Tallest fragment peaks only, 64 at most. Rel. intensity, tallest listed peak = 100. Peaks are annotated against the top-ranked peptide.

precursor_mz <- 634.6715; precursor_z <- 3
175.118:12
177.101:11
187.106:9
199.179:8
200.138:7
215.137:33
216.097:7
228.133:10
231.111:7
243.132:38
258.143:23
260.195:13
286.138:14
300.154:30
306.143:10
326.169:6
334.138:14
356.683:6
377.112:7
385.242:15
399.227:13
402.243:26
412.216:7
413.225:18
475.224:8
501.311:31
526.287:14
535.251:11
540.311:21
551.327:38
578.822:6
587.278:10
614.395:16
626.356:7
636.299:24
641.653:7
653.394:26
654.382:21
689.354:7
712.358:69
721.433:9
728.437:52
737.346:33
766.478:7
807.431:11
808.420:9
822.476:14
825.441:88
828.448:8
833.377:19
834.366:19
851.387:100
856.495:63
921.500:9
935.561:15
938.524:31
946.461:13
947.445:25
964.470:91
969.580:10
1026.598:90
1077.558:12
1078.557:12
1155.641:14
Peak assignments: 260.195 [y2], 535.251 [y4], 636.299 [y5], 737.346 [y6], 851.387 [y7], 964.470 [y8], 1077.558 [y9], 286.138 [b2], 712.358 [b6], 356.683 [b6^2+], 825.441 [b7], 413.225 [b7^2+], 938.524 [b8], 833.377 [y7-18], 834.366 [y7-17], 946.461 [y8-18], 947.445 [y8-17], 807.431 [b7-18], 808.420 [b7-17], 921.500 [b8-17], 258.143 [a2], 200.138 [internal NL-28], 216.097 [internal NT], 228.133 [internal NL], 377.112 [internal TC[+57.0215]D], 412.216 [internal PSNL], 1078.557 [y9 isotope]
Candidates:
#1 [+57.0215]-DLKPSNLLLNTTC[+57.0215]DLK (weak, 40%)
#2 [+57.0215]-DLKPSNLLINTTC[+57.0215]DLK (very weak, 20%)
#3 D[+57.0215]LKPSNLLLNTTC[+57.0215]DLK (very weak, 5%)
#4 another sequence or form (very weak, 35%)
Measured neutral mass: 1900.993 Da

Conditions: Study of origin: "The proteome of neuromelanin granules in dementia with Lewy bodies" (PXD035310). organism=Homo sapiens. Proteolysis was carried out with trypsin. The fragmentation method was HCD, and the measurements were made on Orbitrap Fusion Lumos.